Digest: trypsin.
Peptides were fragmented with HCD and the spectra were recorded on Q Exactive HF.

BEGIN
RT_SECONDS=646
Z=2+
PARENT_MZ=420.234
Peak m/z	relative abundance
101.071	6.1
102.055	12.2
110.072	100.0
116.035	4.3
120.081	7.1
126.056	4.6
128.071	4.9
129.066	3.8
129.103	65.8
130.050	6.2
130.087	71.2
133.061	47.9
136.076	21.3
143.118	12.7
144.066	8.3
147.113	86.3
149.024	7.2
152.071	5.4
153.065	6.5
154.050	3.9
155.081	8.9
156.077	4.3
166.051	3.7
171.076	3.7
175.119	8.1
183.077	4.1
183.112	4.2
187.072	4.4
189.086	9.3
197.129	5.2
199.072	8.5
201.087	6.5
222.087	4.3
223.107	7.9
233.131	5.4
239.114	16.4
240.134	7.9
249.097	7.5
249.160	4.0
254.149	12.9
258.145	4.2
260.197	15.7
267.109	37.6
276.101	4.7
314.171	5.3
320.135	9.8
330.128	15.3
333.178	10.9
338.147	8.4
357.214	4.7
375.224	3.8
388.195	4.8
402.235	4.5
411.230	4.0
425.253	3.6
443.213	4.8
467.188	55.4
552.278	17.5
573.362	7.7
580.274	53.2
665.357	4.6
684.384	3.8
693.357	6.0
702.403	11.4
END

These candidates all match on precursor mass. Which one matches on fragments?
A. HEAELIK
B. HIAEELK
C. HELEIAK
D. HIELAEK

A fits best.

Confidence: very high, 99%
Ions assigned:
- 147.113: y1
- 260.197: y2
- 573.362: y5
- 702.403: y6
- 267.109: b2
- 338.147: b3
- 467.188: b4
- 580.274: b5
- 693.357: b6
- 129.103: y1-H2O
- 130.087: y1-NH3
- 249.097: b2-H2O
- 320.135: b3-H2O
- 239.114: a2
- 552.278: a5
- 411.230: precursor-H2O^2+
- 183.077: int EA-H2O
- 201.087: int EA
- 314.171: int AEL
- 330.128: int EAE
- 443.213: int EAEL
- 102.055: imm E
- 110.072: imm H